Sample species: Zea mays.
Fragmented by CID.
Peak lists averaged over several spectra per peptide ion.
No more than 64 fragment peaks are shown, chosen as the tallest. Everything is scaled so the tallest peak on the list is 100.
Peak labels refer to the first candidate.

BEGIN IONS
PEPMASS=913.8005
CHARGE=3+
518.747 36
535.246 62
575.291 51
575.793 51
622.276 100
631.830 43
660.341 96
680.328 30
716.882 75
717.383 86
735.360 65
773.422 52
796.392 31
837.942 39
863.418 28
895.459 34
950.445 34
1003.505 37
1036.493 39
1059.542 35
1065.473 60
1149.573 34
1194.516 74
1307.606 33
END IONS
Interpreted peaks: y4 535.246; y5 +S 622.276; y6 +I 735.360; y7 +Q 863.418; y8 +S 950.445; y9 +D 1065.473; y10 +E 1194.516; y11 +L 1307.606; b7 680.328; b10 +DQL 1036.493; b10++ 518.747; b11 +L 1149.573; b11++ 575.291; b12++ +L 631.830; b13++ +G 660.341; b14++ +L 716.882; b15++ +L 773.422; b16++ +E 837.942; b17++ +D 895.459; b20++ +SQI 1059.542; b11++ 13C 575.793; b14++ 13C 717.383
Suggested sequence: GDSHLAVDQLLLGLLEDSQISDC[Carbamidomethyl]LK (confident)
PTMs: carbamidomethylation on C23 | Formula: C117H195N31O42S | Explained intensity: 94%